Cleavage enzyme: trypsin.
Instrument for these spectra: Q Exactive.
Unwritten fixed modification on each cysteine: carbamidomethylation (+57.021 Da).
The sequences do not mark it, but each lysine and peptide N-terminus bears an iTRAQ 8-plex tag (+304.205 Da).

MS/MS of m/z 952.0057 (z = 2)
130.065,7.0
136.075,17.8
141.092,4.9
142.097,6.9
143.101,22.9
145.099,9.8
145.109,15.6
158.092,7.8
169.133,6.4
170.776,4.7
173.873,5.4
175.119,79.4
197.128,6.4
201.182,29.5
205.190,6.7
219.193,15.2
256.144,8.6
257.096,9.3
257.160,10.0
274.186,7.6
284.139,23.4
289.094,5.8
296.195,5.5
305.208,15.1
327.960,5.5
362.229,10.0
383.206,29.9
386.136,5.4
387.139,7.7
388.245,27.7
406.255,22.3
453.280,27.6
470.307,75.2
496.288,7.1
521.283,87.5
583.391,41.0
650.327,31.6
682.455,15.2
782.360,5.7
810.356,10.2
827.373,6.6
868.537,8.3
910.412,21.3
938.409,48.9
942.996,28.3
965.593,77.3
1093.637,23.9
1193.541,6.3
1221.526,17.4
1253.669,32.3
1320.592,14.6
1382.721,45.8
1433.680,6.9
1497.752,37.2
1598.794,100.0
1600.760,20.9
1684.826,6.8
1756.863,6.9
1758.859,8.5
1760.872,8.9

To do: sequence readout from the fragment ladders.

The precursor sits at m/z 952.0057 with charge 2+, so the neutral mass is 1901.997 Da.

y-ion ladder, read starting at the C-terminus, from H2O plus a proton (19.018):
y1 175.119: +156.101 = R
y2 274.186: +99.067 = V
y4 470.307: +196.121 = a gap that fits P + V (order open)
y5 583.391: +113.084 = L/I
y6 682.455: +99.064 = V
y7 868.537: +186.082 = W
y8 965.593: +97.056 = P
y9 1093.637: +128.044 = Q
y10 1253.669: +160.032 = C(+57.02)
y11 1382.721: +129.052 = E
y12 1497.752: +115.031 = D
The whole peptide (MH+) lies 405.25 above the last y ion, matching T with the terminal +304.21

b ions in order from the N-terminus, measured from a proton (1.007):
b1 406.255: +405.248 = T with the terminal +304.21
b2 521.283: +115.028 = D
b3 650.327: +129.044 = E
b4 810.356: +160.029 = C(+57.02)
b5 938.409: +128.053 = Q
b(n) 1433.680: +495.271 = a gap, not read here

Together the steps give TDECQPWVL{196.121}VR, with each open stretch written as its mass. Leu and Ile weigh the same, so both are written L.

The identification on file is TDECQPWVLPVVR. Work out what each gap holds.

Gap 196.121 -> PV (196.121)
Its calculated mass is 1901.998 Da, and the precursor gives 1901.997.

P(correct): 99%
Labelled peaks:
521.283: b2
175.119: y1
965.593: y8
470.307: y4
938.409: b5
1382.721: y11
583.391: y5
1497.752: y12
1253.669: y10
650.327: b3
383.206: PWV internal
942.996: parent-H2O²⁺
453.280: y4-NH3
1093.637: y9
284.139: PW internal
406.255: b1
682.455: y6
810.356: b4
257.160: y2-NH3
256.144: PW-CO internal
868.537: y7
158.092: y1-NH3
274.186: y2
496.288: PWVL internal
1433.680: b9
197.128: PV internal
169.133: PV-CO internal
289.094: CQ internal
782.360: a4
296.195: PVV internal